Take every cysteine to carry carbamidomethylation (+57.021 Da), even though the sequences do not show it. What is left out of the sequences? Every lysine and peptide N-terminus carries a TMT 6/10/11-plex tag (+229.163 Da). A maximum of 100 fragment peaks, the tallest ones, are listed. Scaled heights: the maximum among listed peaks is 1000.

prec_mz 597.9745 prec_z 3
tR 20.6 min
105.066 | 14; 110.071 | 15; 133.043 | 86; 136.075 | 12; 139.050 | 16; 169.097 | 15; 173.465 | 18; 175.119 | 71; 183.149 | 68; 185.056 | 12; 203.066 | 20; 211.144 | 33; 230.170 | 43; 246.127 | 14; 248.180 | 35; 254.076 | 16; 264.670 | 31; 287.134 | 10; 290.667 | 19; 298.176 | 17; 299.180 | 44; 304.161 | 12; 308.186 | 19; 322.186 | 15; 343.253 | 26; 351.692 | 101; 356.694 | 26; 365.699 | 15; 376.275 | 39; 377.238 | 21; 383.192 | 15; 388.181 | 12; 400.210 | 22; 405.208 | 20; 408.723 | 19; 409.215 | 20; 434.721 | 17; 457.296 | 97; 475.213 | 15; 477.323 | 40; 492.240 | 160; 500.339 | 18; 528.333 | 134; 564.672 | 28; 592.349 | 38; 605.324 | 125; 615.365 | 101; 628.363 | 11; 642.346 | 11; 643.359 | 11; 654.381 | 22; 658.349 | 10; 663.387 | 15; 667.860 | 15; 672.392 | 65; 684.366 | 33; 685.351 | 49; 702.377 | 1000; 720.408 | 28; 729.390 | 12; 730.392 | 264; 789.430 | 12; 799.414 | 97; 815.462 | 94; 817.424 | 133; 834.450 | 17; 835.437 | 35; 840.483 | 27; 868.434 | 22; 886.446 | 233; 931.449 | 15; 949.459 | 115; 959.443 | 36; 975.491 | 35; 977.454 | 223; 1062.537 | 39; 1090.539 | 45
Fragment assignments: 175.119 y1, 304.161 y2, 405.208 y3, 492.240 y4, 605.324 y5, 702.377 y6, 351.692 y6 2+, 815.462 y7, 975.491 y8, 343.253 b1, 457.296 b2, 528.333 b3, 615.365 b4, 730.392 b5, 817.424 b6, 977.454 b7, 1090.539 b8, 287.134 y2-NH3, 388.181 y3-NH3, 475.213 y4-NH3, 684.366 y6-H2O, 685.351 y6-NH3, 799.414 b6-H2O, 959.443 b7-H2O, 500.339 a3, 789.430 a6, 949.459 a7, 1062.537 a8, 183.149 int LP-CO, 185.056 int SD-H2O, 203.066 int SD, 211.144 int LP, 298.176 int PLS, 133.043 immonium C(cam), 230.170 whole tag
Peptide call: LNASDSCLPLSTER
How sure: 0.99
Calculated monoisotopic mass: 1790.9036 Da | Precursor error: -1.0 ppm | Explained intensity: 75% | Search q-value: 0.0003 | Protein's organism: Chaetomium thermophilum | Neutral mass: 1790.902 Da | Order taken from the database: none

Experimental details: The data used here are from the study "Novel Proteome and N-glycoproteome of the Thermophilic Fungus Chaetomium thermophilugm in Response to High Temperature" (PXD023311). The sample is from Thermochaetoides thermophila. Sample details: strain: CGMCC 3.17990; material: mycelium; medium: CCM medium; time: 3 days growth; temperature: 30, 50 and 55 °C mixed in one TMT set; fraction: 17. Peptides were generated by digestion with trypsin. Recorded with HCD fragmentation (instrument: Q Exactive Plus).